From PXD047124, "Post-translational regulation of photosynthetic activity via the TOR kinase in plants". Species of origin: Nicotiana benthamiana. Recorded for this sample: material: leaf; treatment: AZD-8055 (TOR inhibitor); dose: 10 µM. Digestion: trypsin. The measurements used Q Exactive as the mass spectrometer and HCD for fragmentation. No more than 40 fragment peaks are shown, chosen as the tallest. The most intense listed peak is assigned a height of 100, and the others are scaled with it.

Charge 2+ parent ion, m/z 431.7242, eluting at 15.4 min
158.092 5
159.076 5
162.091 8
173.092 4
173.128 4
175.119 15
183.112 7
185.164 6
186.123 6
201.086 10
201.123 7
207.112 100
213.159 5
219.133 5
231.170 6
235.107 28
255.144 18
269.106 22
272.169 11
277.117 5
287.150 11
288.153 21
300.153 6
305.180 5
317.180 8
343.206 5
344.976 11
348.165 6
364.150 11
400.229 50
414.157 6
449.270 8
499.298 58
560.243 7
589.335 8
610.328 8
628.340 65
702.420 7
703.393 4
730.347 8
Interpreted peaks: y1 at 175.119; y2 at 272.169; y3 at 343.206; y4 at 400.229; y5 at 499.298; y6 at 628.340; b2 at 235.107; b3 at 364.150; y1-NH3 at 158.092; y2-NH3 at 255.144; y6-H2O at 610.328; a2 at 207.112; int. FE at 277.117
Proposed sequence: SFEVGAPR
Assignment confidence: 99%
Mods: none
Observed mass: 861.434 Da
Stretches of unproven order: S1-F2